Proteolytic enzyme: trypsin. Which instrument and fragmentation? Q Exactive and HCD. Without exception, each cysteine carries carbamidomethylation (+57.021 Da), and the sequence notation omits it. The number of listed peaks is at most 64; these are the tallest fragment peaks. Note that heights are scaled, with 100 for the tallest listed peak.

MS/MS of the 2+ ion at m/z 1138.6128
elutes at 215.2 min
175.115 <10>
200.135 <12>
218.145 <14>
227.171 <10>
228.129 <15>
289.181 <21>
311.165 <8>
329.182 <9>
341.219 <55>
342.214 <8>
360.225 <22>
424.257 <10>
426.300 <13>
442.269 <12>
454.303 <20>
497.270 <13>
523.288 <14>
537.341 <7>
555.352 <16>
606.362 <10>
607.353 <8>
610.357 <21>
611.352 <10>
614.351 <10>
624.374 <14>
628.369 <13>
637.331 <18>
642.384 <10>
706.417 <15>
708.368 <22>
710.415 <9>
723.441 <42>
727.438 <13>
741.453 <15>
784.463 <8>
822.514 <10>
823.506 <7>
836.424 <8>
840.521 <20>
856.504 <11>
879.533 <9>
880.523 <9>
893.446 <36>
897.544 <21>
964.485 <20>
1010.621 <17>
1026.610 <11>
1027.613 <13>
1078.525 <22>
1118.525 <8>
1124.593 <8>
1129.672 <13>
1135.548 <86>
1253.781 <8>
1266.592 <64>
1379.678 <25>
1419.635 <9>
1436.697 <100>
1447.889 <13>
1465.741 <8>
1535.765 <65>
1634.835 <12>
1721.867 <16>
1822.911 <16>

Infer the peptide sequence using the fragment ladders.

The neutral mass calculated from the precursor m/z 1138.6128 and charge 2+ is 2275.211 Da.

y ions: C-terminus first, starting mass water plus a proton (19.018):
y? 360.225: +341.207 = an unassigned stretch
y? 523.288: +163.063 = Y
y? 637.331: +114.043 = N
y? 708.368: +71.037 = A
y? 836.424: +128.056 = Q
y? 893.446: +57.022 = G
y? 964.485: +71.039 = A
y? 1078.525: +114.040 = N
y? 1135.548: +57.023 = G
y? 1266.592: +131.044 = M
y? 1379.678: +113.086 = L/I
y? 1436.697: +57.019 = G
y? 1535.765: +99.068 = V
y? 1634.835: +99.070 = V
y? 1721.867: +87.032 = S
y? 1822.911: +101.044 = T
How far from the last y ion to MH+? 453.31 = an unassigned stretch

Reading the b ions from the N-terminus, with a proton (1.007) as the start:
b? 341.219: +340.212 = an unassigned stretch
b? 454.303: +113.084 = L/I
b? 555.352: +101.049 = T
b? 642.384: +87.032 = S
b? 741.453: +99.069 = V
b? 840.521: +99.068 = V
b? 897.544: +57.023 = G
b? 1010.621: +113.077 = L/I

Putting the steps together: <340.212>LTSVVGLMGNAGQANY<341.207>. This is not a full sequence. L = Leu or Ile.

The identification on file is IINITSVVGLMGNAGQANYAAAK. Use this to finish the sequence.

IIN weighs 340.211, for the gap of 340.212.
AAAK weighs 341.206, for the gap of 341.207.
Calculated mass 2275.199 Da; observed 2275.211 Da.

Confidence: 0.99
Marked peaks:
internal NIT 329.182
b3 341.219
y4-18 342.214
y4 360.225
internal INIT 442.269
b4 454.303
y5 523.288
b5-18 537.341
b5 555.352
b6-18 624.374
y6 637.331
b6 642.384
y7 708.368
b7-18 723.441
b7 741.453
b8-18 822.514
y8 836.424
b8 840.521
b9-18 879.533
b9-17 880.523
y9 893.446
b9 897.544
y10 964.485
b10 1010.621
y11 1078.525
y12-17 1118.525
y12 1135.548
y13 1266.592
y14 1379.678
y15 1436.697
y16 1535.765
y17 1634.835
y18 1721.867
y19 1822.911